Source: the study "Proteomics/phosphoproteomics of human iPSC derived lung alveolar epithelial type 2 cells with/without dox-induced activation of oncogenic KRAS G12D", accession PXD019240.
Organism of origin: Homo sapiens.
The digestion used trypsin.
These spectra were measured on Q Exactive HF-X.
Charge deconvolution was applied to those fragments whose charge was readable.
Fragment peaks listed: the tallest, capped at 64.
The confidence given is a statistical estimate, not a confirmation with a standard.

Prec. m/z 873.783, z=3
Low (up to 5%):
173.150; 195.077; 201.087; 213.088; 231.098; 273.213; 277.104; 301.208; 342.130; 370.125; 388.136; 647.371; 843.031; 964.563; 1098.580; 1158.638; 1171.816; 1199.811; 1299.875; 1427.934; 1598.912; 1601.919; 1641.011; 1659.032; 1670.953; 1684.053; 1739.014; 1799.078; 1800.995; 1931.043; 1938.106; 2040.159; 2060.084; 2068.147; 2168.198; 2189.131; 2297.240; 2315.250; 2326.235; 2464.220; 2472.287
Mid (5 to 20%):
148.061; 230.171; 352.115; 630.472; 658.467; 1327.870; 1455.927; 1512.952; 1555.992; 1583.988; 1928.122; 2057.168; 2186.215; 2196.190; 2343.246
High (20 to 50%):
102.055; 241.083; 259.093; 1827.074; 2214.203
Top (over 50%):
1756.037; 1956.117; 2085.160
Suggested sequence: (+229.16)-AK(+229.16)PSK(+229.16)QQGAGDAEEEEEE, probability 0.99
Elemental formula: C101[13C]12H182N25[15N]3O42
Bonds covered: 15 of 17
Protein's organism: Homo sapiens
Measured neutral mass: 2618.327 Da
Residues the ladder does not order: P3-K5
Interpreted peaks: 148.061: y1; 277.104: y2; 301.208: b1; 658.467: b2; 1199.811: b5; 1327.870: b6; 1455.927: b7; 1512.952: b8; 1583.988: b9; 1641.011: b10; 1756.037: b11; 1827.074: b12; 1956.117: b13; 2085.160: b14; 2214.203: b15; 2343.246: b16; 2472.287: b17; 259.093: y2-H2O; 388.136: y3-H2O; 1739.014: b11-NH3; 1938.106: b13-H2O; 2068.147: b14-NH3; 2196.190: b15-H2O; 2326.235: b16-NH3; 273.213: a1; 630.472: a2; 1171.816: a5; 1299.875: a6; 1427.934: a7; 1555.992: a9; 1799.078: a12; 1928.122: a13; 2057.168: a14; 2186.215: a15; 2315.250: a16; 201.087: internal AE; 102.055: immonium E; 230.171: intact tag